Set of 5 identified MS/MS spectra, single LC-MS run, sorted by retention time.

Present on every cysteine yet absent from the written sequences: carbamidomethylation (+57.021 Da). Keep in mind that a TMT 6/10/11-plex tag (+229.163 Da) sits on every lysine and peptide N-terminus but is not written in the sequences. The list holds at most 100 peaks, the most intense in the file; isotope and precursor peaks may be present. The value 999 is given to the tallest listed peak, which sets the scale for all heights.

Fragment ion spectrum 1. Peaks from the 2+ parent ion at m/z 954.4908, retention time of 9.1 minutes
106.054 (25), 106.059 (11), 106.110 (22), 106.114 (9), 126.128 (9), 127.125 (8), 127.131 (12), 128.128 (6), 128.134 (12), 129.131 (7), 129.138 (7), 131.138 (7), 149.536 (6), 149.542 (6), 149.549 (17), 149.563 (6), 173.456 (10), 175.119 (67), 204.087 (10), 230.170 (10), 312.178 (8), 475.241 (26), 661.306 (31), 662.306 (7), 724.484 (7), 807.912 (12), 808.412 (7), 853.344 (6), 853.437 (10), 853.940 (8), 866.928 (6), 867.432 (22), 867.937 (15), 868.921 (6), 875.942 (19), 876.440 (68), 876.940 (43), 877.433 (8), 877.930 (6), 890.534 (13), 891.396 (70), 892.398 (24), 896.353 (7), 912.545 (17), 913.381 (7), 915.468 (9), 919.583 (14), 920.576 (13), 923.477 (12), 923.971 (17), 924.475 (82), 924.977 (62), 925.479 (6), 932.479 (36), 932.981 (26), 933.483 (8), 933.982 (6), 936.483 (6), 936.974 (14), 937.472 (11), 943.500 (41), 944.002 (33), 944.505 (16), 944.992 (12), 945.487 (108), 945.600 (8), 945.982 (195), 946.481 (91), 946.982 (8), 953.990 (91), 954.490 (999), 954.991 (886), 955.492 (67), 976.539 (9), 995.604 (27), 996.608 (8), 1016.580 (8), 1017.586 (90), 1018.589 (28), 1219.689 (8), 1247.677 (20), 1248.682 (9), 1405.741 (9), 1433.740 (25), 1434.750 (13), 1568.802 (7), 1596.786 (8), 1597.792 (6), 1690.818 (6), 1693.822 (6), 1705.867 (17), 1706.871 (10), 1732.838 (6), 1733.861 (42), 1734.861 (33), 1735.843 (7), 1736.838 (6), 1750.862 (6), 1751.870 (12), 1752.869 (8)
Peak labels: y1 at 175.119; y2 at 312.178; y3 at 475.241; y5 at 661.306; y7 at 891.396; b2 at 724.484; b5 at 1017.586; b7 at 1247.677; b9 at 1433.740; b11 at 1733.861; b11^2 at 867.432; a9 at 1405.741; a11 at 1705.867; p-18^2 at 945.487; p-17^2 at 945.982; p^2 at 954.490; tag ion at 230.170; reporter at 126.128; reporter at 127.125; reporter at 127.131; reporter at 128.128; reporter at 128.134; reporter at 129.131; reporter at 129.138; reporter at 131.138; y5+i at 662.306; b11^2+i at 867.937; y7+i at 892.398; p-17^2+i at 946.481; p-17^2+2i at 946.982; p^2+i at 954.991; p^2+2i at 955.492; b5+i at 1018.589; b7+i at 1248.682; b9+i at 1434.750; a11+i at 1706.871; b11+i at 1734.861
Best match: HKVGDTEGEYHR with a sodium ion in place of a proton (+21.982 Da); the site is not settled [high]
Precursor neutral mass: 1906.967 Da

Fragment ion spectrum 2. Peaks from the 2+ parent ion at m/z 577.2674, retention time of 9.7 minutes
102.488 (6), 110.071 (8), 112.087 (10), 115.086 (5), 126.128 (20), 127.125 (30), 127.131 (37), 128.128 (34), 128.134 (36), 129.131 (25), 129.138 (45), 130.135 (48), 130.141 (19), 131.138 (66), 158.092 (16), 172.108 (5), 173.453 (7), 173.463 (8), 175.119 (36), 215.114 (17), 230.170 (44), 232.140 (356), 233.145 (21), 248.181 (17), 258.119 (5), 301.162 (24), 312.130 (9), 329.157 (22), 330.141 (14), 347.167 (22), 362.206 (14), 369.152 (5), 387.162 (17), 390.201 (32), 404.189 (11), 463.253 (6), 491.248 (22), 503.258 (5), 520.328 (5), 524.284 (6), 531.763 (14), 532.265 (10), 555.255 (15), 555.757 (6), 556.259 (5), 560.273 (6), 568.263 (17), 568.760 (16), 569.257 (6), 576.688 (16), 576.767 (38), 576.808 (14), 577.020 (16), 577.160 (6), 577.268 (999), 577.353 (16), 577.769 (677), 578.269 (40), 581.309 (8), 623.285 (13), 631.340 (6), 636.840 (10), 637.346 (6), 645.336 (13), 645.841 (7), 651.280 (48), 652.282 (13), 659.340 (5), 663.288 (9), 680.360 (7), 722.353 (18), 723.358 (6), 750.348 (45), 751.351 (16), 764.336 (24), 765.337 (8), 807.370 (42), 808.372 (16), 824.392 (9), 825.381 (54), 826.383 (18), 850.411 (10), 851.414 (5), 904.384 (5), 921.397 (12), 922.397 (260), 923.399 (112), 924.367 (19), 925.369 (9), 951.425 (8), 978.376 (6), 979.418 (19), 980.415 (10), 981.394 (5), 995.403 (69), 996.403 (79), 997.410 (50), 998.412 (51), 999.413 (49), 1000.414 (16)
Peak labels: y1 at 175.119; y2 at 232.140; y3 at 347.167; y4 at 404.189; y5 at 503.258; y6 at 663.288; y7 at 764.336; b1 at 390.201; b2 at 491.248; b3 at 651.280; b4 at 750.348; b5 at 807.370; b6 at 922.397; b7 at 979.418; y1-17 at 158.092; y2-17 at 215.114; y3-18 at 329.157; y3-17 at 330.141; y4-17 at 387.162; b6-18 at 904.384; a1 at 362.206; a2 at 463.253; a3 at 623.285; a4 at 722.353; a7 at 951.425; p-18^2 at 568.263; p^2 at 577.268; immonium R-17 at 112.087; tag ion at 230.170; reporter at 126.128; reporter at 127.125; reporter at 127.131; reporter at 128.128; reporter at 128.134; reporter at 129.131; reporter at 129.138; reporter at 130.135; reporter at 130.141; reporter at 131.138; y2+i at 233.145; p-18^2+i at 568.760; p-18^2+2i at 569.257; p^2+i at 577.769; p^2+2i at 578.269; b3+i at 652.282; a4+i at 723.358; b4+i at 751.351; y7+i at 765.337; b5+i at 808.372; b6+i at 923.399; b7+i at 980.415
Best match: CTCVGN(+0.98)GR [very high]
Error: -1.4 ppm | Share of listed intensity explained: 81% | Bond coverage: 7 of 7 | Precursor neutral mass: 1152.520 Da

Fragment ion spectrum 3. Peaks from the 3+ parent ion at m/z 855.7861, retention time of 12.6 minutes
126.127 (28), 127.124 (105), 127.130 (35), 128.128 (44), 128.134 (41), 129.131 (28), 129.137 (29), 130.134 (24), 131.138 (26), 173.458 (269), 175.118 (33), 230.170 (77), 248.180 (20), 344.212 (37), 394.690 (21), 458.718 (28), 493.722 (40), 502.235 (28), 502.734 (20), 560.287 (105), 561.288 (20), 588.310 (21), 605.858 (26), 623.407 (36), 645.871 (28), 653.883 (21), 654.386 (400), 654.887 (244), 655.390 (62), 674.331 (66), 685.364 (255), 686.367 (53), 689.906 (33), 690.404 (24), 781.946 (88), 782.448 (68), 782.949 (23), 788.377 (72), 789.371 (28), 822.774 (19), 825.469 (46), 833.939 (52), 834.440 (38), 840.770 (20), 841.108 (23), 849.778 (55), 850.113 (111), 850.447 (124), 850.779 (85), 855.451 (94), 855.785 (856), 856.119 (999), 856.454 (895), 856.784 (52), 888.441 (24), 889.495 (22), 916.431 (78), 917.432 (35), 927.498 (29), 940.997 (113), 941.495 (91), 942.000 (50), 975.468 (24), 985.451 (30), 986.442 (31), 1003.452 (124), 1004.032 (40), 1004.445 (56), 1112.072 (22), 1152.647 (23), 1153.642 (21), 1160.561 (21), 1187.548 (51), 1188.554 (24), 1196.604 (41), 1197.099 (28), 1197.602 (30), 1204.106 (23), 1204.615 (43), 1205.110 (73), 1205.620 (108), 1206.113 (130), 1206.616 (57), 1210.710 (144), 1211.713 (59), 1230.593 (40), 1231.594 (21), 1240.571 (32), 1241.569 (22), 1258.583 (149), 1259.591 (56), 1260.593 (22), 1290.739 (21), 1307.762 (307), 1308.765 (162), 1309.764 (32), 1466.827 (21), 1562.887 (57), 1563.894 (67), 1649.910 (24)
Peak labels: y1 at 175.118; y5 at 588.310; y6 at 685.364; y9 at 1210.710; y9^2 at 605.858; y10 at 1307.762; y10^2 at 654.386; y11^2 at 689.906; y13 at 1562.887; y13^2 at 781.946; y14 at 1649.910; y14^2 at 825.469; y15^2 at 889.495; b1 at 344.212; b3 at 560.287; b4 at 674.331; b5 at 788.377; b6 at 916.431; b7 at 1003.452; b9 at 1187.548; b10 at 1258.583; b14^2 at 940.997; y10-17 at 1290.739; y10-17^2 at 645.871; b7-18 at 985.451; b7-17 at 986.442; b10-18 at 1240.571; a6 at 888.441; a7 at 975.468; a10 at 1230.593; p-18^3 at 849.778; p-17^3 at 850.113; p^3 at 855.785; int PPAK at 623.407; tag ion at 230.170; reporter at 126.127; reporter at 127.124; reporter at 127.130; reporter at 128.128; reporter at 128.134; reporter at 129.131; reporter at 129.137; reporter at 130.134; reporter at 131.138; b3+i at 561.288; y10^2+i at 654.887; y10^2+2i at 655.390; y6+i at 686.367; y11^2+i at 690.404; y13^2+i at 782.448; y13^2+2i at 782.949; p-17^3+i at 850.447; p-17^3+2i at 850.779; p^3+i at 856.119; p^3+2i at 856.454; p^3+3i at 856.784; b6+i at 917.432; b14^2+i at 941.495; b14^2+2i at 942.000; b9+i at 1188.554; y9+i at 1211.713; a10+i at 1231.594; b10-18+i at 1241.569; b10+i at 1259.591; b10+2i at 1260.593; y10+i at 1308.765; y10+2i at 1309.764; y13+i at 1563.894
Best match: NTN(+0.98)NNQSPSAPPAKPPSTQR [high]
Error: +0.6 ppm | Share of listed intensity explained: 83% | Bond coverage: 12 of 19 | Precursor neutral mass: 2564.336 Da

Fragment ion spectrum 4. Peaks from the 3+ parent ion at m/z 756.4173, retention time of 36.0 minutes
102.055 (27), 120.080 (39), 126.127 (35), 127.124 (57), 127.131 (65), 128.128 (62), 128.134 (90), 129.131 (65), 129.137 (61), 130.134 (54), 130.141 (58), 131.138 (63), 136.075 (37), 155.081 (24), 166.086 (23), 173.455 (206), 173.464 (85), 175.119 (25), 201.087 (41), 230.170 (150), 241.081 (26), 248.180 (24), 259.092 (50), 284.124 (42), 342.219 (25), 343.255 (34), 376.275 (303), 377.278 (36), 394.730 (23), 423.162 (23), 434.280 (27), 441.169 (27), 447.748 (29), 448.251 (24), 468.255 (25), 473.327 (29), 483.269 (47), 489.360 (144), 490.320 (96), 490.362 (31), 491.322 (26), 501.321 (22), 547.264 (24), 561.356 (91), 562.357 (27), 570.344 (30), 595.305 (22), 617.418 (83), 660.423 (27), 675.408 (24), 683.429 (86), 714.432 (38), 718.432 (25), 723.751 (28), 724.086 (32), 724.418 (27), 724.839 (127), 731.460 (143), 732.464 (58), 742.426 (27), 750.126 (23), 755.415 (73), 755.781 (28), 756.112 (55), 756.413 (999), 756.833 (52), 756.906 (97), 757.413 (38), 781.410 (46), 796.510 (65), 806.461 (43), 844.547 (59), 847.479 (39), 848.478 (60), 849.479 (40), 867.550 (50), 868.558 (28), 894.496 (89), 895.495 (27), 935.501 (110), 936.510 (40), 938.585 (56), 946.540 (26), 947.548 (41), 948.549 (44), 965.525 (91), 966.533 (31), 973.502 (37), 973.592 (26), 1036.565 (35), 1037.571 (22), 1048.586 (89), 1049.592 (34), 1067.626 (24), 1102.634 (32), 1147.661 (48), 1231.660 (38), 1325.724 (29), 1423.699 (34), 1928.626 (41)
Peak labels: y1 at 376.275; y2 at 489.360; y3 at 617.418; y4 at 731.460; y5 at 844.547; y6 at 973.592; y7 at 1102.634; y8 at 1231.660; b3 at 501.321; b5 at 781.410; b6 at 894.496; b7 at 965.525; b8 at 1036.565; b11 at 1423.699; y4-17 at 714.432; b4-98 at 570.344; b5-98 at 683.429; b6-98 at 796.510; b7-98 at 867.550; b8-98 at 938.585; b9-98 at 1067.626; b11-98 at 1325.724; a3 at 473.327; p-98^3 at 723.751; p^3 at 756.413; immonium E at 102.055; tag ion at 230.170; reporter at 126.127; reporter at 127.124; reporter at 127.131; reporter at 128.128; reporter at 128.134; reporter at 129.131; reporter at 129.137; reporter at 130.134; reporter at 130.141; reporter at 131.138; y1+i at 377.278; y2+i at 490.362; p-98^3+i at 724.086; p-98^3+2i at 724.418; y4+i at 732.464; b7-98+i at 868.558; b6+i at 895.495; b7+i at 966.533; b8+i at 1037.571
Best match: SAIS(+79.97)LLAAEEEINQLK [very high]
Error: +3.2 ppm | Share of listed intensity explained: 60% | Bond coverage: 12 of 15 | Precursor neutral mass: 2266.230 Da

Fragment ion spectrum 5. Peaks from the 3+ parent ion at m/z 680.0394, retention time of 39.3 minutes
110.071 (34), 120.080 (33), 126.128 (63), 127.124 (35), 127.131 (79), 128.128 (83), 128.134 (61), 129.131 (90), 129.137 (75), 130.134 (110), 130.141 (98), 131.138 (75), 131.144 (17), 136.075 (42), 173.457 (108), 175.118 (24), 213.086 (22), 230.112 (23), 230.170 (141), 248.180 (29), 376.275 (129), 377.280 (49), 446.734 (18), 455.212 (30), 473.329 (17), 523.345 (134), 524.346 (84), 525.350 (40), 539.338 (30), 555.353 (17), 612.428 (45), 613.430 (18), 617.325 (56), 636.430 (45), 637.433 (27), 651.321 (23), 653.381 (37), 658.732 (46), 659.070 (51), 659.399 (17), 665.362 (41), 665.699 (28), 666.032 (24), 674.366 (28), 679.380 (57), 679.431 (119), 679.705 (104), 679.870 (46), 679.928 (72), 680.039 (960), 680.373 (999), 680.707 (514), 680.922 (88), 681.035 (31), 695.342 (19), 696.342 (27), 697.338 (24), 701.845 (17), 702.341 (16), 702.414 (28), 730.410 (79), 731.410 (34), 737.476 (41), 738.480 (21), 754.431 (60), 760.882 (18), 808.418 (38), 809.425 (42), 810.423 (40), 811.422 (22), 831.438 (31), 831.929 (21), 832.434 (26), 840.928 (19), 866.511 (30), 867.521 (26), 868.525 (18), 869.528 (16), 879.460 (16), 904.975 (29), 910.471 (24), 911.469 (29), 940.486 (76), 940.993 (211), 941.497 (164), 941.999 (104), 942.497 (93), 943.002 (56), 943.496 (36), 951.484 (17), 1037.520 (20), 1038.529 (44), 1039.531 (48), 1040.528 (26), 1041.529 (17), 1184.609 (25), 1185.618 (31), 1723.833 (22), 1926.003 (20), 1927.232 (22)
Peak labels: y1 at 376.275; y2 at 539.338; y3 at 653.381; y4 at 754.431; b3 at 617.325; b4 at 730.410; b8 at 1184.609; a4 at 702.414; p^3 at 679.705; immonium Y at 136.075; tag ion at 230.170; reporter at 126.128; reporter at 127.124; reporter at 127.131; reporter at 128.128; reporter at 128.134; reporter at 129.131; reporter at 129.137; reporter at 130.134; reporter at 130.141; reporter at 131.138; reporter at 131.144; y1+i at 377.280; p^3+i at 680.039; p^3+2i at 680.373; p^3+3i at 680.707; b4+i at 731.410; b8+i at 1185.618
Best match: LCNIPLEDVTNYK via the M+1 peak [high]
Share of listed intensity explained: 58% | Bond coverage: 7 of 12 | Precursor neutral mass: 2037.096 Da (M+1 peak)

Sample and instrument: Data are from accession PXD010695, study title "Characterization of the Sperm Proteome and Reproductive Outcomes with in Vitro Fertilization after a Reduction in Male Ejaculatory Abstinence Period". The sample was sourced from Homo sapiens. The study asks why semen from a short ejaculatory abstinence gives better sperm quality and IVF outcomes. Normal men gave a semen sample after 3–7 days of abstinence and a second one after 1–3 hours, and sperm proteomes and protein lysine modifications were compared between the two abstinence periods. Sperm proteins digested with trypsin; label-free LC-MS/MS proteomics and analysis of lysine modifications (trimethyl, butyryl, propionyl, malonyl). Experimental condition: material: sperm from semen; clinical group: normal. Digestion of the proteins employed trypsin. Mass spectrometer Orbitrap Fusion, fragmentation HCD.